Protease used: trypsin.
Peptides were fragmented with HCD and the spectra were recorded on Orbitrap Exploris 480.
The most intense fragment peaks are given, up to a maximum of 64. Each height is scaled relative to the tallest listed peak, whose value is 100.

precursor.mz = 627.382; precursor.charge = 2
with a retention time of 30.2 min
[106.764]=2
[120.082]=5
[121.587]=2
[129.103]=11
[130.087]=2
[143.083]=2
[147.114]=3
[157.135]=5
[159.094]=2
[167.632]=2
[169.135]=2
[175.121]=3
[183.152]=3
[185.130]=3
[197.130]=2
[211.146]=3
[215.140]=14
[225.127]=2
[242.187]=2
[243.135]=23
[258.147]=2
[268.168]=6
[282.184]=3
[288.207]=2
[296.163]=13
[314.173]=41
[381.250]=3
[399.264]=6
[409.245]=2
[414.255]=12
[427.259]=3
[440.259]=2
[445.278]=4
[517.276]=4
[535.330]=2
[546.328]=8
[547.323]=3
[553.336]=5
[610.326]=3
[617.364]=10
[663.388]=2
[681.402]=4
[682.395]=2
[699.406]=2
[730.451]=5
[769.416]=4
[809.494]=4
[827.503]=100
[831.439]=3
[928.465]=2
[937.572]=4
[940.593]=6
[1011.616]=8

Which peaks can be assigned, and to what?
147.11	y1 +K
445.28	y4 +GLQ
546.33	y5 +T
617.36	y6 +A
730.45	y7 +L
827.50	y8 +P
414.26	y8 2+
940.59	y9 +I
1011.62	y10 +A
243.14	b2 +EL
314.17	b3 +A
427.26	b4 +I
129.10	y1-H2O
130.09	y1-NH3
258.15	y2-NH3
809.49	y8-H2O
225.13	b2-H2O
296.16	b3-H2O
409.25	b4-H2O
215.14	a2
399.26	a4
157.14	internal LA-CO
183.15	internal IP-CO
185.13	internal LA
211.15	internal IP
282.18	internal AIP
553.34	internal PLATGL

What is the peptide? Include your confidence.
* ELAIPLATGLQK [very strong, 99%]

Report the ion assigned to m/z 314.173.
Ion b3 is the peak at m/z 314.173: the first 3 residues (ELA), charge 1+.